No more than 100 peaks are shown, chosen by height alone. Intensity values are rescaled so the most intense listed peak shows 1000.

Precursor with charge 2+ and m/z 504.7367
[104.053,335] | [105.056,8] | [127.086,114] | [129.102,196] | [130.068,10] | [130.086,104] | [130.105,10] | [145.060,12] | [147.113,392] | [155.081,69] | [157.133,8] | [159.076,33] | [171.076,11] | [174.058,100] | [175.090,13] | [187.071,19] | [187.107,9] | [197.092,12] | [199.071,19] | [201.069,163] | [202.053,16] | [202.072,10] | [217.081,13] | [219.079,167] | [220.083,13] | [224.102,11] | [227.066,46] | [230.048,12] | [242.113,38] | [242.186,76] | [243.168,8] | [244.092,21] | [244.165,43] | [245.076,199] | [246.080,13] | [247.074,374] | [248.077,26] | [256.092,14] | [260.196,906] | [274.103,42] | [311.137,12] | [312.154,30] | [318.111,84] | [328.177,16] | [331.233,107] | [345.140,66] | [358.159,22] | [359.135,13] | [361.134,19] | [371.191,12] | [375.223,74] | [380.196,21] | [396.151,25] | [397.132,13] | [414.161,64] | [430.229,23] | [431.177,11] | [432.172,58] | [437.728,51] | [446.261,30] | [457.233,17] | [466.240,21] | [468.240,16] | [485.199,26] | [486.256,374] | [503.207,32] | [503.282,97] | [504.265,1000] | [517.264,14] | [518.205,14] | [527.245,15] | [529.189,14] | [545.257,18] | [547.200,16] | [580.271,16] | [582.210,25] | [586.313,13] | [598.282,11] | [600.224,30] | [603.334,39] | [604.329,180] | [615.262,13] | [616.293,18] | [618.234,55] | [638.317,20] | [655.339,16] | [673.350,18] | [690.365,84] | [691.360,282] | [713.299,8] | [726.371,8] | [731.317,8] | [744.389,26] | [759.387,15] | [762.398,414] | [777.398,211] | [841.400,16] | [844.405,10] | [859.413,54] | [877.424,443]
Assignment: MDASTGDAIK (99%)
Mods: none | Elemental formula: C40H69N11O17S | Calculated mass: 1007.4594 Da | Mass error: -0.5 ppm | Intensity explained: 60% | Backbone bonds with an ion: 8 of 9 | Order not shown by the fragments: T5-G6
Fragment assignments: imm M (104.05); imm M 13C (105.06); y1-H2O (129.10); y1-NH3 (130.09); y1-H2O 13C (130.11); y1 (147.11); int(AS) (159.08); int(DA) (187.07); a2 (219.08); a2 13C (220.08); y2-H2O (242.19); y2-NH3 (243.17); int(GDA) (244.09); b2 (247.07); b2 13C (248.08); int(DAS-H2O) (256.09); y2 (260.20); int(DAS) (274.10); b3 (318.11); y3 (331.23); int(TGDA) (345.14); int(STGD) (361.13); y4 (446.26); y5-NH3 (486.26); y6-H2O (586.31); y6 (604.33); y7-H2O (673.35); y7 (691.36); y8-H2O (744.39); y8 (762.40); y9-H2O (859.41); y9 (877.42)

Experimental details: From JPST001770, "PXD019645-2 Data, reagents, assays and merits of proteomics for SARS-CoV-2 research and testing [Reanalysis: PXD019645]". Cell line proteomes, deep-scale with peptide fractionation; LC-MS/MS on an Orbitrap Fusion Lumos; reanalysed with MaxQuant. Proteins were subjected to digestion with trypsin. Acquired on Orbitrap Fusion Lumos.